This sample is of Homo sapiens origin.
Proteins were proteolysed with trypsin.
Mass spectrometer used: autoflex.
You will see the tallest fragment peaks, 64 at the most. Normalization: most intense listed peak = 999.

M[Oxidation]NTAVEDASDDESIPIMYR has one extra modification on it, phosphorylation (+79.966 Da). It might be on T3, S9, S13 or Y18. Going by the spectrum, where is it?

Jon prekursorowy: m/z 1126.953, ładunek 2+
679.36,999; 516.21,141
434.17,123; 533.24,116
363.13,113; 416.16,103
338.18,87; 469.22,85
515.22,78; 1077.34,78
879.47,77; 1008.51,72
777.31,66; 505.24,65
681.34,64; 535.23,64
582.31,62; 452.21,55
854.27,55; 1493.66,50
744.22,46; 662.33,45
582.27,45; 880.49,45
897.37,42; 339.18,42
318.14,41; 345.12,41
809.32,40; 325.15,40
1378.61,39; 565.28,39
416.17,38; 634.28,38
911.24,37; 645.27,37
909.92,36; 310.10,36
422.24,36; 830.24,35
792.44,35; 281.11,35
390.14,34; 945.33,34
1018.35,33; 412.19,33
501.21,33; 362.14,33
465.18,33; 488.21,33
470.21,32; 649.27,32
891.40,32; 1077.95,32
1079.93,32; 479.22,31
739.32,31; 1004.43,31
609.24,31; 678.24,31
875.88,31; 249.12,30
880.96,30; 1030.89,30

Answer: S9 (M[Oxidation]NTAVEDAS[Phospho]DDESIPIMYR). The fragment evidence, y7 at 879.47 and y8 at 1008.51, agrees with S9 but not with S13. Putting the modification on S9 matches b3 at 363.13, b4 at 434.17 and b5 at 533.24; putting it on T3 does not. Compatible with y2 at 338.18, y3 at 469.22 and y5 at 679.36: S9. Not compatible: Y18.

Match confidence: very strong
Fragment matches:
ion	m/z
y2	338.18
y3	469.22
y4	582.31
y5	679.36
y6	792.44
y7	879.47
y8	1008.51
b3	363.13
b4	434.17
b5	533.24
b7	777.31
y4-NH3	565.28
y5-NH3	662.33
y12-H3PO4	1378.61
y13-H3PO4	1493.66
b3-H2O	345.12
b4-H2O	416.16
b5-H2O	515.22
b5-NH3	516.21
b6-NH3	645.27
a5	505.24
precursor-H3PO4(2+)	1077.95